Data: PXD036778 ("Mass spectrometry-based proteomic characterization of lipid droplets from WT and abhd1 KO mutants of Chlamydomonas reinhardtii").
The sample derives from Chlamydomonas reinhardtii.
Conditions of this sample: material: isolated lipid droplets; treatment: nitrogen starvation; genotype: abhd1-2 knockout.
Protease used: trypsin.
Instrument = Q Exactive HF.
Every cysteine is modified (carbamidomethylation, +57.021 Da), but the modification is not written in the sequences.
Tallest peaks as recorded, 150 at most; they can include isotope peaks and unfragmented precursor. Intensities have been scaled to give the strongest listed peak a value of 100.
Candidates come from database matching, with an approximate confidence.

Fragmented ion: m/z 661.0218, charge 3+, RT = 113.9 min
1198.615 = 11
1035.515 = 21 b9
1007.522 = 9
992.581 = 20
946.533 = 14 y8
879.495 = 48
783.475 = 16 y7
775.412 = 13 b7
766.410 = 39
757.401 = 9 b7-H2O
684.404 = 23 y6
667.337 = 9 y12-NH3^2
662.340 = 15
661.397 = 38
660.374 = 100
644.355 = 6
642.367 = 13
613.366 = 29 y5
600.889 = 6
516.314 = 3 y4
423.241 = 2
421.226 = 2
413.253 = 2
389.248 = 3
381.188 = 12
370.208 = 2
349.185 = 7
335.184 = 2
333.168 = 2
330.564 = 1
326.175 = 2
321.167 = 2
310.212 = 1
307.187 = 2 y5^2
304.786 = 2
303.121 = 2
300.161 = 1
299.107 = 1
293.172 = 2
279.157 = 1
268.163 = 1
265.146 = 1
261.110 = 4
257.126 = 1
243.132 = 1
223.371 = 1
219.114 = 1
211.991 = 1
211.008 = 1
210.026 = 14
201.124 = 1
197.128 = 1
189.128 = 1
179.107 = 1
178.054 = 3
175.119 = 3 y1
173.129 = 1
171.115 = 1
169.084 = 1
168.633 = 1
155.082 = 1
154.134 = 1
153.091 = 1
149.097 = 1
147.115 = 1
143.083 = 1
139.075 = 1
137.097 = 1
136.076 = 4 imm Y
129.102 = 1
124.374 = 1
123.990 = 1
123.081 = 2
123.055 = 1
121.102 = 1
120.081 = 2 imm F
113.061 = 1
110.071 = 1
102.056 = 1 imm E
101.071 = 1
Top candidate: FRDLVGSPYYVAPEVLR, probability 90%
Mods: none | Calculated mass: 1980.0469 Da | Precursor mass error: -1.7 ppm | Matched intensity: 27% | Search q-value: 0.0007 | Protein: Calcium-dependent protein kinase (CrCDPK1, A8IHF4) | Location: 185-201 | Organism: Chlamydomonas reinhardtii | Precursor neutral mass: 1980.044 Da
Likely co-fragmented peptide: GAAGALLVYDITR, 2+, precursor 660.37. Ions: b4 257.126 | y3 389.248 | y6 766.410 | y7 879.495 | y8 992.581